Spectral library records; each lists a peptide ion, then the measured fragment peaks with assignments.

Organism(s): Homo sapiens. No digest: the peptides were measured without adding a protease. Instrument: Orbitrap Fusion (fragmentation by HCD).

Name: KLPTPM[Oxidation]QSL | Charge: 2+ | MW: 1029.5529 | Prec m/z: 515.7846
Peak m/z	Int.	label
84.044	19	immonium Q-NH3
84.080	57	immonium K-NH3
86.096	53	immonium L/I
101.071	14	immonium Q
102.055	10
110.071	6
118.086	8
120.080	7
129.102	100
132.102	28	y1
136.075	15
143.117	7
153.102	8
171.113	8	internal-PT-CO
173.128	17
173.483	19
181.097	7	internal-PT-H2O
187.144	10
197.165	7
199.108	8	internal-PT
201.124	8	y2-H2O
219.134	29	y2
242.186	20	b2
245.095	16	internal-PM[Oxidation]
373.154	12	internal-PM[Oxidation]Q
422.277	8	b4-H2O
440.287	34	b4
450.237	23	b8++
465.767	8
466.267	10
497.237	7
506.251	15
506.779	22	parent-H2O++
574.253	8	y5-NH3
591.281	51	y5
684.374	13	b6
692.329	9	y6
789.380	37	y7
812.433	22	b7
899.465	10	b8
END
Reliability: 99%

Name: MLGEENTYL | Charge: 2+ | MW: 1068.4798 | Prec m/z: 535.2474
Peak m/z	Int.	label
84.044	6	immonium E-H2O
84.081	18
86.096	60	immonium L/I
102.055	5	immonium E
104.053	10	immonium M
119.049	4
120.081	6
129.102	19
132.102	45	y1
136.076	100	immonium Y
146.596	5
146.604	7
146.613	14
146.622	7
146.630	5
172.115	8
173.129	5
187.071	5	internal-GE
216.098	4	internal-NT
217.137	19	a2
219.134	9
237.124	4
245.132	8	b2
295.166	14	y2
316.114	4	internal-GEE
455.703	5
460.695	8
469.701	4
526.243	7	parent-H2O++
560.240	4	b5
608.168	8
674.282	4	b6
737.211	4
757.319	17	b7-H2O
758.310	10	b7-NH3
775.329	34	b7
850.295	5
920.382	7	b8-H2O
921.370	11	b8-NH3
938.393	24	b8
END
Reliability: 99%

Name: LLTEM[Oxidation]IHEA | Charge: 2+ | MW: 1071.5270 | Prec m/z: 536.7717
Peak m/z	Int.	label
84.081	5
86.096	100	immonium L/I
110.071	23	immonium H
129.102	6
149.045	3
167.055	10
173.479	3
199.181	58	a2
201.087	6	y2-H2O
227.175	28	b2
231.098	5	internal-TE
239.114	3	internal-HE-CO
251.150	4	internal-IH
267.109	10	internal-HE
299.062	32
320.135	3
328.223	4	b3
344.976	5
356.156	25	y3
359.028	4
378.133	6	internal-TEM[Oxidation]
415.037	6
423.687	9	y7++
469.241	6	y4
480.229	4	y8++
503.108	6
519.139	4
520.140	7
527.766	47	parent-H2O++
564.278	4
600.282	3
616.276	9	y5
628.276	7
693.319	3
745.317	13	y6
757.318	9
782.367	14	y7-CH4SO
828.354	4	y7-H2O
846.365	84	y7
959.449	10	y8
END
Reliability: 99%

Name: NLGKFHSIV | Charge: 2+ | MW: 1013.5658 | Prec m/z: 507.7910
Peak m/z	Int.	label
84.081	22	immonium K-NH3
86.096	99	immonium L/I
87.055	11	a1
88.039	16
110.071	30	immonium H
118.086	7	y1
129.102	30
141.102	9
155.118	20
173.129	19	internal-SI-CO
183.113	23	internal-SI-H2O
186.124	8	internal-GK
200.140	100	a2
201.124	10	internal-SI
225.099	10	internal-HS
228.135	28	b2
231.171	7	y2
285.135	20	internal-FH
315.182	8
372.167	9	internal-FHS
392.709	15	b7++
435.254	11
440.246	10	b8-H2O++
442.257	9	y8-NH3++
449.251	22	b8++
455.262	9	y4
470.251	12	internal-GKFH
498.786	14	parent-H2O++
499.281	14	parent-NH3++
513.315	7
539.273	11
557.284	19
602.330	7	y5
652.357	12
670.368	22
697.379	8	b6
754.457	8
769.435	8	y7-H2O
784.410	12	b7
787.446	57	y7
END
Reliability: 99%

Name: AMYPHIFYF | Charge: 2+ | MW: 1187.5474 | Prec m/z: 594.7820
Peak m/z	Int.	label
86.096	20	immonium L/I
110.071	24	immonium H
120.080	69	immonium F
127.086	73
129.102	14
136.075	100	immonium Y
166.086	70	y1
173.480	16
175.089	68	a2
203.084	54	b2
207.123	14	internal-PH-CO
223.155	16	internal-HI-CO
235.118	71	internal-PH
239.094	16
251.150	19	internal-HI
285.009	21
287.007	10
299.061	18
329.149	29	y2
348.202	15	internal-PHI
355.069	61
357.067	63
366.148	18	b3
375.077	11
398.182	19	internal-YPH
493.741	13	y7++
495.270	11	internal-PHIF
498.243	12
511.265	12	internal-YPHI
512.242	12	b8++
555.272	11
577.597	11
636.204	10
658.333	19	internal-PHIFY
713.343	14	b6
821.395	13
823.411	48	y6
860.410	46	b7
986.474	79	y7
1023.473	72	b8
END
Reliability: 99%